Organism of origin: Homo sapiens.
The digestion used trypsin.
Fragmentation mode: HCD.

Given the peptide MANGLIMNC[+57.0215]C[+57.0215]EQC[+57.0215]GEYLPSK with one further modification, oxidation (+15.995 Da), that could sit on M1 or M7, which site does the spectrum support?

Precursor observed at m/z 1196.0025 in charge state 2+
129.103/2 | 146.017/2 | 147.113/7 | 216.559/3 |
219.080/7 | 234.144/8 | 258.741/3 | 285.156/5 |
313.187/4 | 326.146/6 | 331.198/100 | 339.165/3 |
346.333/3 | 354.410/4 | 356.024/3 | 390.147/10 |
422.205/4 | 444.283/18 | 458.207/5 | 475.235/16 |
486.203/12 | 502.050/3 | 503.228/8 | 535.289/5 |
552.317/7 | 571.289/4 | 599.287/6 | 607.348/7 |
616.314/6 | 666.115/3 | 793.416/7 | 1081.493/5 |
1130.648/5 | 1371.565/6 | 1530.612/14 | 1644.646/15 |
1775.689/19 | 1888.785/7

M1 fits b4 at 390.147, b5 at 503.228 and y14 at 1775.689; the alternative, M7, fails to. The modified site is M1, giving M[+15.9949]ANGLIMNC[+57.0215]C[+57.0215]EQC[+57.0215]GEYLPSK.

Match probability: 99%
Fragment ions: 129.103: y1-H2O, 147.113: y1, 219.080: b2, 234.144: y2, 285.156: NGL internal, 313.187: y3-H2O, 326.146: b4-CH4SO, 331.198: y3, 390.147: b4, 444.283: y4, 475.235: a5, 486.203: b5-NH3, 503.228: b5, 552.317: b6-CH4SO, 599.287: b6-NH3, 607.348: y5, 616.314: b6, 793.416: y7, 1081.493: y9, 1530.612: y12, 1644.646: y13, 1775.689: y14, 1888.785: y15